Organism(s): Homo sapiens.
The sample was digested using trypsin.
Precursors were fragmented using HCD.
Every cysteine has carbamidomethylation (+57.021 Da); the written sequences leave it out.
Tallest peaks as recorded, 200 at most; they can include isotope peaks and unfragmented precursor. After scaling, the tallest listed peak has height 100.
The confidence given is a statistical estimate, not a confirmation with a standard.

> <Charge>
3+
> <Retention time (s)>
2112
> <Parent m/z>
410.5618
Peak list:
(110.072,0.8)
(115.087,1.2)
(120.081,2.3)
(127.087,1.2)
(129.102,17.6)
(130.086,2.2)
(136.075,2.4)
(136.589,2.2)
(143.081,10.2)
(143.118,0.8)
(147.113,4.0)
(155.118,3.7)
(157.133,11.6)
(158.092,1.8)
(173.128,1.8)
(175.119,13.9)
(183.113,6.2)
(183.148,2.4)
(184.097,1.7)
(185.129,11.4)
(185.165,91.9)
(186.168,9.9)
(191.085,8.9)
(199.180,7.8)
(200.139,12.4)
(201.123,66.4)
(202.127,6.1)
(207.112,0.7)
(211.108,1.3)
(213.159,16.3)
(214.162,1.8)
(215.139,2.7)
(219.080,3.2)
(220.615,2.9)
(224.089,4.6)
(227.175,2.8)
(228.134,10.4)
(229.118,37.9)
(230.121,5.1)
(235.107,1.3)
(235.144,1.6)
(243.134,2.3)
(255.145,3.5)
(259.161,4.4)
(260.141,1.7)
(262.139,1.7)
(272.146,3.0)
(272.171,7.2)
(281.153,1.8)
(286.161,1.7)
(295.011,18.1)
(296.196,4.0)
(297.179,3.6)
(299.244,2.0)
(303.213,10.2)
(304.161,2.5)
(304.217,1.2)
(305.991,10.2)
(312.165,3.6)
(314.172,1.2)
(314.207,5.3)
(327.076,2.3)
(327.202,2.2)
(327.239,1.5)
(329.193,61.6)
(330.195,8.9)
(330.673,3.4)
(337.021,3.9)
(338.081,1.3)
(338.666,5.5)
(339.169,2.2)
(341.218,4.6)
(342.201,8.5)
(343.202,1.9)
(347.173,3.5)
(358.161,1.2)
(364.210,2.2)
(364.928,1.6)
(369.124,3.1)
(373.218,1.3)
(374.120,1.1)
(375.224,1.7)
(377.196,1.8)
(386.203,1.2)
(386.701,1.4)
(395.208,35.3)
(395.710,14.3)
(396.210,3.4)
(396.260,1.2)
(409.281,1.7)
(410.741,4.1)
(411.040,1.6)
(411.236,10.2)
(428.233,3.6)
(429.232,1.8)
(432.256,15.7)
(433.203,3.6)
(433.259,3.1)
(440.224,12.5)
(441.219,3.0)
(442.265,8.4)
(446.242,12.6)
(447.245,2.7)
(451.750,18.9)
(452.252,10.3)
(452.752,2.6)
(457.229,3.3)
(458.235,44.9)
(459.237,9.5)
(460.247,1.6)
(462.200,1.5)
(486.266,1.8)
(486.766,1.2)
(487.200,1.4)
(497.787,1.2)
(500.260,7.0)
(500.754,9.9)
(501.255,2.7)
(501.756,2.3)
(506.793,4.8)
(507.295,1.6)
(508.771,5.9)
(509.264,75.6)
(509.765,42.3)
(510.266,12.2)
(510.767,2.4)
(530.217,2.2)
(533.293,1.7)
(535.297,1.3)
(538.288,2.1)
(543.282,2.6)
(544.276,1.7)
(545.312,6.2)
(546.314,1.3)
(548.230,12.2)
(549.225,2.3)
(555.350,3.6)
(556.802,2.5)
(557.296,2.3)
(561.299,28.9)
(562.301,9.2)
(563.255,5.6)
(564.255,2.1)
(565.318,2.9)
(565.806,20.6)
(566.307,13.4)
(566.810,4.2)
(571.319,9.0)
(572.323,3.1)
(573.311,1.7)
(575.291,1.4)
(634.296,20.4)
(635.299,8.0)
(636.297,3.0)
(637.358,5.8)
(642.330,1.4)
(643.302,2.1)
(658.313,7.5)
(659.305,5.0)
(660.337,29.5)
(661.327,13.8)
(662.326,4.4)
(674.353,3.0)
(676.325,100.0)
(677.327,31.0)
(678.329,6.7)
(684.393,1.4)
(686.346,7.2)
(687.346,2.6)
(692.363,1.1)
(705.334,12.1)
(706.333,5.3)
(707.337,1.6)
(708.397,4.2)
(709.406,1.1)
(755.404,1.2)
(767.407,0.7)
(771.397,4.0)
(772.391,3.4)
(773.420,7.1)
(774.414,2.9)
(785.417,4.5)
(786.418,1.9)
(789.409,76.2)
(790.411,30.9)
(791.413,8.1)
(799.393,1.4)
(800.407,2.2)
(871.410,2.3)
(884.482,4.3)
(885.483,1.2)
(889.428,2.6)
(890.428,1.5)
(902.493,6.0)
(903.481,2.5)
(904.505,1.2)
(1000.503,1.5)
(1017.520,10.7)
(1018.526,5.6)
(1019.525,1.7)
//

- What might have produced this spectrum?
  {"VIN(deam)LIDEERK": "99%"}

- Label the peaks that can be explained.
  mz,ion
129.10,y1-18
130.09,y1-17
147.11,y1
185.17,a2
186.17,a2 iso1
199.18,int LI-28
201.12,int IN(deam)-28
202.13,int IN(deam)-28 iso1
213.16,b2
214.16,b2 iso1
227.18,int LI
229.12,int IN(deam)
230.12,int IN(deam) iso1
272.15,y4-18^2
281.15,y4^2
303.21,y2
304.22,y2 iso1
338.67,y5^2
339.17,y5^2 iso1
342.20,int IN(deam)L
343.20,int IN(deam)L iso1
358.16,int IDE
374.12,int DEE
386.20,y6-18^2
395.21,y6^2
395.71,y6^2 iso1
396.21,y6^2 iso2
432.26,y3
433.26,y3 iso1
451.75,y7^2
452.25,y7^2 iso1
452.75,y7^2 iso2
457.23,int N(deam)LID
487.20,int IDEE
500.26,y8-18^2
500.75,y8-17^2
501.26,y8-17^2 iso1
501.76,y8-17^2 iso2
509.26,y8^2
509.77,y8^2 iso1
510.27,y8^2 iso2
510.77,y8^2 iso3
530.22,int DEER
544.28,y4-17
556.80,y9-18^2
557.30,y9-17^2
561.30,y4
562.30,y4 iso1
565.81,y9^2
566.31,y9^2 iso1
566.81,y9^2 iso2
658.31,y5-18
659.31,y5-17
676.33,y5
677.33,y5 iso1
678.33,y5 iso2
771.40,y6-18
789.41,y6
790.41,y6 iso1
791.41,y6 iso2
884.48,y7-18
885.48,y7-18 iso1
902.49,y7
1000.50,y8-17
1017.52,y8
1018.53,y8 iso1
1019.53,y8 iso2

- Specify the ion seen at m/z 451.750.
  The peak at m/z 451.750 comes from y7^2, that is, the last 7 residues (LIDEERK), charge 2+.

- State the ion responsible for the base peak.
  m/z 676.325 is assigned as y5, that is, the last 5 residues (DEERK), charge 1+.

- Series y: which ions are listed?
  y1, y2, y3, y4, y5, y6, y7, y8 and y9.

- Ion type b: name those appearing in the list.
  b2.